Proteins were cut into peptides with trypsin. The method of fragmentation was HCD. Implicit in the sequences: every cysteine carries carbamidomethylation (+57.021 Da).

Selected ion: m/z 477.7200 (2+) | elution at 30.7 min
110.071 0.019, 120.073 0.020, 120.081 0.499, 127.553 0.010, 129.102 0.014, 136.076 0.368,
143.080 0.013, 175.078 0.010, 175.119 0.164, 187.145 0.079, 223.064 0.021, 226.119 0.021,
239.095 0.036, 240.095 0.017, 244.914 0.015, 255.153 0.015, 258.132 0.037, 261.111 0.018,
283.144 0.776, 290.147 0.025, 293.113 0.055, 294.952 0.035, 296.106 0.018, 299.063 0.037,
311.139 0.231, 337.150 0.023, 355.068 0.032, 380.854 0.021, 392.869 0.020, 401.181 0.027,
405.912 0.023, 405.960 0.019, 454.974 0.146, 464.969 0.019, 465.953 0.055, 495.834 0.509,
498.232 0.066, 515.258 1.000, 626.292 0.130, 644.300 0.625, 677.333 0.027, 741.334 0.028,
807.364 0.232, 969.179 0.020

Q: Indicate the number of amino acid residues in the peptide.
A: Residues: 7.

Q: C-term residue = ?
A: Arginine (R).

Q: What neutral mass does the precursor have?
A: A neutral mass of 953.425 Da follows from (m/z − 1.00728) × 2.

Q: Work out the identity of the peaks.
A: Imm-F = 120.081, Imm-Y = 136.076, y1 = 175.119, PQ internal = 226.119, y4++ = 258.132, a2 = 283.144, y2 = 290.147, YE internal = 293.113, b2 = 311.139, y3-NH3 = 401.181, y4-NH3 = 498.232, y4 = 515.258, y5-H2O = 626.292, y5 = 644.300, y6 = 807.364

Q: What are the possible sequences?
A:
1. FYEPQDR - 99%

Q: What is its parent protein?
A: Protein FAN (NSMAF, Q92636), residues 272 to 278.

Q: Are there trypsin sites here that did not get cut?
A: There are none.

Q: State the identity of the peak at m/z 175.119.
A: The peak at m/z 175.119 is assigned to y1, which represents the last residue (R), charge 1+.